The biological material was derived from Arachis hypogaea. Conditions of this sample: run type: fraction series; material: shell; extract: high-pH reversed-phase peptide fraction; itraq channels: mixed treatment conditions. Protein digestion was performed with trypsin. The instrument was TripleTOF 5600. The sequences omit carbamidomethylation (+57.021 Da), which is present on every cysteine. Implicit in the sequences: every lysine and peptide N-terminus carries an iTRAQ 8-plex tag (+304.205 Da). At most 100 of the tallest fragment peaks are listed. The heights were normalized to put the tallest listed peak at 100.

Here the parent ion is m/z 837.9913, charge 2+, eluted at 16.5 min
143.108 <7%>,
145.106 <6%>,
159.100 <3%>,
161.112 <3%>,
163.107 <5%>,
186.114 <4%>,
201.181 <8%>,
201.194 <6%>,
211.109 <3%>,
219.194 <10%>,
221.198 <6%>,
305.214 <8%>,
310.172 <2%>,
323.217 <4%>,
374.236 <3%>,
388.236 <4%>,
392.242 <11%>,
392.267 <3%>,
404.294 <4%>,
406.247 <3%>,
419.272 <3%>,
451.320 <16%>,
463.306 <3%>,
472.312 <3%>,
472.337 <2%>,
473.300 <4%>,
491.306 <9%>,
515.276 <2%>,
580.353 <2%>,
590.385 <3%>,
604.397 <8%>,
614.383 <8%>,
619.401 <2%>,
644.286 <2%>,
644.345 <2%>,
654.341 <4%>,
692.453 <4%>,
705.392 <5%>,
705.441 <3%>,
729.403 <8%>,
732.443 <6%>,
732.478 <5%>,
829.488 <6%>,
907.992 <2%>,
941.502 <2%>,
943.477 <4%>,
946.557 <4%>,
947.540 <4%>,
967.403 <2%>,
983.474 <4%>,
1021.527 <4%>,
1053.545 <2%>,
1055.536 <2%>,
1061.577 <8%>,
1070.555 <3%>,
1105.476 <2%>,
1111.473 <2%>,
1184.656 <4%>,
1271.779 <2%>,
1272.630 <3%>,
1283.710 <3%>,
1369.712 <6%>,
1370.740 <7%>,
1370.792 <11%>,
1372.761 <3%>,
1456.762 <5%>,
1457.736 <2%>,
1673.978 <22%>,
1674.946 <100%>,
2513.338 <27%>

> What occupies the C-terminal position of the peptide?
Lysine, i.e. K.

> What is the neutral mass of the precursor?
Subtract 1.00728 from the m/z and multiply the result by 2: 1673.968 Da.

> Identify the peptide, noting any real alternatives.
1. SVIQVDDYK | 0.99

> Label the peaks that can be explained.
305.214 tag ion, 392.242 b1, 451.320 y1, 473.300 b2-H2O, 491.306 b2, 604.397 b3, 614.383 y2, 729.403 y3, 732.443 b4, 946.557 b6, 1053.545 y6-H2O, 1061.577 b7, 1184.656 y7, 1283.710 y8, 1674.946 precursor